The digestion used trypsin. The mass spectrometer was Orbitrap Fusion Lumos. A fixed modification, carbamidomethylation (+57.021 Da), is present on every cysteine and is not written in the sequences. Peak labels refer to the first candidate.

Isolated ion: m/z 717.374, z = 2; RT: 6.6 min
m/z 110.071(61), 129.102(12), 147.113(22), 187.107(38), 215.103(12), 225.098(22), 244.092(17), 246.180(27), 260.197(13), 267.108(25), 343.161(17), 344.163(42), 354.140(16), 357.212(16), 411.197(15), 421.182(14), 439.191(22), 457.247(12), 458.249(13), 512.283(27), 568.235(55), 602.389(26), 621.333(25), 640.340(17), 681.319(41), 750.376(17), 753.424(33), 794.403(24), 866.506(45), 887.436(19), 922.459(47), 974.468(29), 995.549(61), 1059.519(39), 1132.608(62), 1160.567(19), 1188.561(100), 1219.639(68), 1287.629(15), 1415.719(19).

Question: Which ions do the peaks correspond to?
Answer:
147.113,y1 +K
246.180,y2 +V
512.283,y4 +HE
640.340,y5 +Q
753.424,y6 +I
866.506,y7 +I
995.549,y8 +E
1132.608,y9 +H
1219.639,y10 +S
215.103,b2 +DV
439.191,b4 +SH
568.235,b5 +E
681.319,b6 +I
794.403,b7 +I
922.459,b8 +Q
1059.519,b9 +H
1188.561,b10 +E
1287.629,b11 +V
129.102,y1-H2O
357.212,y3-H2O
421.182,b4-H2O
187.107,a2
411.197,a4
1160.567,a10
225.098,int. SH
267.108,int. HE
354.140,int. SHE
110.071,H immonium

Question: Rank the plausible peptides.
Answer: DVSHEIIQHEVK
Confidence: very strong, 99%
Close rivals: n/a

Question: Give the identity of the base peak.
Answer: The peak at m/z 1188.561 is assigned to b10, which represents the first 10 residues (DVSHEIIQHE), charge 1+.

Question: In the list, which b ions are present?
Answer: b2, b4, b5, b6, b7, b8, b9, b10 and b11.